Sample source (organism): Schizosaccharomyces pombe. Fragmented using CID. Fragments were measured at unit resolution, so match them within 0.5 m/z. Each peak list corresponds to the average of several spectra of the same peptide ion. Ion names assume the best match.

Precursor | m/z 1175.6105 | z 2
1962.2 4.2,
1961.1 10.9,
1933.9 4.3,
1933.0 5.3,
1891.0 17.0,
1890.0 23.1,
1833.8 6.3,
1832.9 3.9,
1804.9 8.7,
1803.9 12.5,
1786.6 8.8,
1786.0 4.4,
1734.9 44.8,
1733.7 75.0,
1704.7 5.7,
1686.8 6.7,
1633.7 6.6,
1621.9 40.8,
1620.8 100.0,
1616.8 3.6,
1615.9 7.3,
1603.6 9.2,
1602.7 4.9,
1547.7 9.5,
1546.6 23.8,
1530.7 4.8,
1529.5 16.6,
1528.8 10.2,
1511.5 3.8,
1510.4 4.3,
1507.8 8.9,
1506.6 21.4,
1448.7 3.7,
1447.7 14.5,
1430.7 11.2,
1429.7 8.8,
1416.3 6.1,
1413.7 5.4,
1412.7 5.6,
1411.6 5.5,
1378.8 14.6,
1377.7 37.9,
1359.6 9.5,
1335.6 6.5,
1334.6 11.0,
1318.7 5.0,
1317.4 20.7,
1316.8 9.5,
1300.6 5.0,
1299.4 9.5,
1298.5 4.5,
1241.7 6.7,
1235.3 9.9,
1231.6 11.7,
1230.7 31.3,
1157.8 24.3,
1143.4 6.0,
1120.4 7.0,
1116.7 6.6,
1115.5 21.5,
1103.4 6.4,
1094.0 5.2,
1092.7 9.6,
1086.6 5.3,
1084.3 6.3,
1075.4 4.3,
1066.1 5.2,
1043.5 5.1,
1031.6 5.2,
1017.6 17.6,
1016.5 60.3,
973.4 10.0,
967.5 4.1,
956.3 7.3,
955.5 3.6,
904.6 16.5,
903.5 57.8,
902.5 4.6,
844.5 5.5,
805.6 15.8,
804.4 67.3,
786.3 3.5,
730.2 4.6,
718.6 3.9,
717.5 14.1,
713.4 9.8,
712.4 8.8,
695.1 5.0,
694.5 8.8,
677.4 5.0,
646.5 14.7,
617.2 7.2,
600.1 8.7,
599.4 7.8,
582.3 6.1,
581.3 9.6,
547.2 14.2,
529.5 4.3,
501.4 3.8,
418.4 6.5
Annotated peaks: 418.4 = y4+; 547.2 = y5+ +E; 646.5 = y6+ +V; 717.5 = y7+ +A; 804.4 = y8+ +S; 903.5 = y9+ +V; 1016.5 = y10+ +I; 1115.5 = y11+ +V; 1230.7 = y12+ +D; 1377.7 = y13+ +F; 1506.6 = y14+ +E; 1620.8 = y15+ +N; 1733.7 = y16+ +I; 1832.9 = y17+ +V; 1890.0 = y18+ +G; 1961.1 = y19+ +A; 1031.6 = y20++ +T; 617.2 = b7+; 730.2 = b8+ +I; 844.5 = b9+ +N; 973.4 = b10+ +E; 1120.4 = b11+ +F; 1235.3 = b12+ +D; 1334.6 = b13+ +V; 1447.7 = b14+ +I; 1546.6 = b15+ +V; 1633.7 = b16+ +S; 1704.7 = b17+ +A; 1803.9 = b18+ +V; 1933.0 = b19+ +E; 786.3 = y8-H2O+; 1602.7 = y15-H2O+; 599.4 = b7-H2O+; 600.1 = b7-NH3+; 712.4 = b8-H2O+; 713.4 = b8-NH3+; 955.5 = b10-H2O+; 956.3 = b10-NH3+; 1103.4 = b11-NH3+; 1429.7 = b14-H2O+; 1430.7 = b14-NH3+; 1528.8 = b15-H2O+; 1615.9 = b16-H2O+; 1686.8 = b17-H2O+; 1786.0 = b18-H2O+; 718.6 = y7+ isotope; 805.6 = y8+ isotope; 904.6 = y9+ isotope; 1017.6 = y10+ isotope; 1116.7 = y11+ isotope; 1231.6 = y12+ isotope; 1335.6 = b13+ isotope; 1378.8 = y13+ isotope; 1448.7 = b14+ isotope; 1547.7 = b15+ isotope; 1621.9 = y15+ isotope; 1804.9 = b18+ isotope; 1891.0 = y18+ isotope; 1933.9 = b19+ isotope; 1962.2 = y19+ isotope
Sequence: NSSTAGVINEFDVIVSAVEGTLK
Confidence in the match: 0.99
Modified residues: none | Molecular formula: C102H168N26O37 | Cleavages seen: 17 of 22 | From protein: Putative ribosomal RNA-processing protein 12 (rrp12, Q9C0X8) | Protein's organism: Schizosaccharomyces pombe | Order not shown by the fragments: N1-S3, G20-K23